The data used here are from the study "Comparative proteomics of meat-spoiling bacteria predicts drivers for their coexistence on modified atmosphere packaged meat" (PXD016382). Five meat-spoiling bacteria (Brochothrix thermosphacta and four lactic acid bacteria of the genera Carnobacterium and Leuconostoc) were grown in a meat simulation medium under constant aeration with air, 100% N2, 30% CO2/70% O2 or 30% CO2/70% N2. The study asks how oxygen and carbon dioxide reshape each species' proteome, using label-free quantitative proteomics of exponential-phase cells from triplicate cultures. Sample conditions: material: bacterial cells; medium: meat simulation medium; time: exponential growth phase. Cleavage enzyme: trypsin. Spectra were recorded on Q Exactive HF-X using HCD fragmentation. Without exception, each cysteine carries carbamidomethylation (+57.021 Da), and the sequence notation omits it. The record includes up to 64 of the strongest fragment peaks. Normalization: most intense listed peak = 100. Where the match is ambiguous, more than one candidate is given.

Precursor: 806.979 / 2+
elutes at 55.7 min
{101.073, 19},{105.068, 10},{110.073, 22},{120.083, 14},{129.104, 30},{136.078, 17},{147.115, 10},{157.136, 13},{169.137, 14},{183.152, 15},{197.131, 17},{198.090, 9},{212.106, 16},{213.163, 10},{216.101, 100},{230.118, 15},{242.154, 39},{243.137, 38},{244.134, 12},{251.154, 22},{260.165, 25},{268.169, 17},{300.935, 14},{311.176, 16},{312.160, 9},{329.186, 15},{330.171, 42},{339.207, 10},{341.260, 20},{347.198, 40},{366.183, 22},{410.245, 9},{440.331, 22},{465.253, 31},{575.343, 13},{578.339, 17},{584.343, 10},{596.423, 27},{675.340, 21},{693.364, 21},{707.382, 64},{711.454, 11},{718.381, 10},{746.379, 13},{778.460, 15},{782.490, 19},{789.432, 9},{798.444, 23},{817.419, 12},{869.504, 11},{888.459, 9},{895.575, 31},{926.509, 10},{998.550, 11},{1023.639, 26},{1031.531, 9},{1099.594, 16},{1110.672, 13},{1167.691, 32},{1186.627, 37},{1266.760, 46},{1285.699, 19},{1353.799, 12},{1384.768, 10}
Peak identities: 101.073 immonium Q, 242.154 y2-H2O+, 243.137 y2-NH3+, 244.134 internal SGV, 260.165 y2+, 329.186 y3-H2O+, 330.171 y3-NH3+, 341.260 b3+, 347.198 y3+, 440.331 b4+, 575.343 b12-H2O++, 584.343 b12++, 596.423 b6+, 711.454 b7+, 718.381 y7+, 782.490 b8+, 895.575 b9+, 1023.639 b10+, 1110.672 b11+, 1167.691 b12+, 1266.760 b13+, 1353.799 b14+
Peptide matches:
#1 KLVVGVDALQSGVSQL (very strong)
PTMs: none | Bonds covered: 11 of 15 | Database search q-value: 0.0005 | Termini: one end was not made by the enzyme